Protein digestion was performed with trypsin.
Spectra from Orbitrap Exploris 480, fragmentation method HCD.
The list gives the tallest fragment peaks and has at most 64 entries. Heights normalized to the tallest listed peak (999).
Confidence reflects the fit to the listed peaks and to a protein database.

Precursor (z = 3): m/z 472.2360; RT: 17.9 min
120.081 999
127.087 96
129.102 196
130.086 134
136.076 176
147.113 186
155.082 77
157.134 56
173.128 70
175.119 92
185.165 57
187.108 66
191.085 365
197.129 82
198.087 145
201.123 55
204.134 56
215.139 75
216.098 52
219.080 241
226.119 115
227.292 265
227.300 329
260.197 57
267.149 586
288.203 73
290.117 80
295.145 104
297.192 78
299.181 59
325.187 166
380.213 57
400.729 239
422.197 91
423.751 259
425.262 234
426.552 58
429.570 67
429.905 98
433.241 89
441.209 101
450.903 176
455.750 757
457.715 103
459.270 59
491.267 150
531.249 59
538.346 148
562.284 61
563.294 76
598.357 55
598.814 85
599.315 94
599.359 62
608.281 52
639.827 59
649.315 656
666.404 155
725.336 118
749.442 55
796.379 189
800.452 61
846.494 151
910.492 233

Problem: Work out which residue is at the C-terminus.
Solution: The residue is arginine (R).

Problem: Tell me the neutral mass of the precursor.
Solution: That works out to 1413.686 Da: (m/z − 1.00728) × 3.

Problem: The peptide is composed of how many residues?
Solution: Length: 13 residues.

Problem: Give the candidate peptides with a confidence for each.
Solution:
1. M[Oxidation]AAGSAPM[Oxidation]QLHLR	high

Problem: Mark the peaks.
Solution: 155.082 is b2-CH4SO+, 175.119 is y1+, 191.085 is a2+, 198.087 is internal-AGS-H2O, 216.098 is internal-AGS, 219.080 is b2+, 226.119 is b3-CH4SO+, 288.203 is y2+, 290.117 is b3+, 423.751 is y7-CH4SO++, 425.262 is y3+, 441.209 is b6-CH4SO+, 450.903 is p-CH4SO+++, 455.750 is y7++, 459.270 is y8-CH4SO++, 491.267 is y8++, 538.346 is y4+, 563.294 is y10++, 598.814 is y11++, 599.315 is y11++ isotope, 666.404 is y5+, 749.442 is y6-CH4SO+, 846.494 is y7-CH4SO+, 910.492 is y7+

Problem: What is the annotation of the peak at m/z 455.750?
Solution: m/z 455.750 is assigned as y7++, that is, the last 7 residues (PMQLHLR), charge 2+.

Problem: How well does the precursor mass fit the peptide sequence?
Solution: A theoretical m/z of 472.2358 puts the error at +0.3 ppm.

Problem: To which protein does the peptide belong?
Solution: Apolipoprotein M (APOM, O95445), residues 73 to 85.